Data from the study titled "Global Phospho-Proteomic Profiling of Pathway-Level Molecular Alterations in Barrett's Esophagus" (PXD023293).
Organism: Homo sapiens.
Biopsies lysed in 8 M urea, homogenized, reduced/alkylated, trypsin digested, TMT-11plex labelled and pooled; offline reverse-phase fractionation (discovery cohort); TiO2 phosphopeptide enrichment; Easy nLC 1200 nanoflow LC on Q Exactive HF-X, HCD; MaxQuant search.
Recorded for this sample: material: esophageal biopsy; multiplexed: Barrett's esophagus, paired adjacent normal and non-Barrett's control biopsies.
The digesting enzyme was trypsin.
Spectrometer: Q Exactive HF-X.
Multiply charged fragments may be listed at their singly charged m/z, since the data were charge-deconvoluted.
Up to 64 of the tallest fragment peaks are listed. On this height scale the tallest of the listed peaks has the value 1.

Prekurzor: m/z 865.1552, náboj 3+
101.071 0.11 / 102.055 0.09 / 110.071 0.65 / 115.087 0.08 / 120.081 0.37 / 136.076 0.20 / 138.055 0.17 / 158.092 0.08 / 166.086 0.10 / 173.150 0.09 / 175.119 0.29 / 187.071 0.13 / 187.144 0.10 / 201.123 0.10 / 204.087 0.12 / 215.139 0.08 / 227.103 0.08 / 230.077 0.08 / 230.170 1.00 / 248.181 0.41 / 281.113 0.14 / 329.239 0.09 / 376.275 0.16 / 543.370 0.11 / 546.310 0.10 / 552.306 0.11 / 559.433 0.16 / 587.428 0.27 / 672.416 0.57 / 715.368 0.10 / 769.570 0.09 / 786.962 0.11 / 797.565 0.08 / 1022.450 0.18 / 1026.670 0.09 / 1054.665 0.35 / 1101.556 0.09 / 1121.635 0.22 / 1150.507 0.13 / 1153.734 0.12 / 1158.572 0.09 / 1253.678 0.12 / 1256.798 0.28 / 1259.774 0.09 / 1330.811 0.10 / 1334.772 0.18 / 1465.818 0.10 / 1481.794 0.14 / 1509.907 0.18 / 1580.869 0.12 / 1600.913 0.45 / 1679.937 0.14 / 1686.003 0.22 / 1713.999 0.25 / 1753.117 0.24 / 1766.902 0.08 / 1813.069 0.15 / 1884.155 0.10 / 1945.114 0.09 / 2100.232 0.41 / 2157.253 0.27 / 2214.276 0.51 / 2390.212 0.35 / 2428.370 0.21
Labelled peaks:
- 101.07: imm Q
- 102.06: imm E
- 120.08: imm F
- 166.09: y1
- 230.08: int DGG
- 230.17: intact tag
- 281.11: y2
- 559.43: a1
- 587.43: b1
- 769.57: a3
- 797.57: b3
- 1026.67: a5
- 1054.67: b5
- 1153.73: b6
- 1753.12: b9
- 1884.16: b10
- 2100.23: b12
- 2157.25: b13
- 2214.28: b14
- 2428.37: b16
Sequence: [+229.1629]-K[+229.1629]PIQEVLK[+229.1629]EMTDGGVDF, probability 99%
Modifications: a TMT 6/10/11-plex tag on the N-terminus, a TMT 6/10/11-plex tag on K1 and a TMT 6/10/11-plex tag on K8
Formula: C108[13C]12H196N23[15N]3O34S
Precursor error: -0.2 ppm
Termini: one end was not made by the enzyme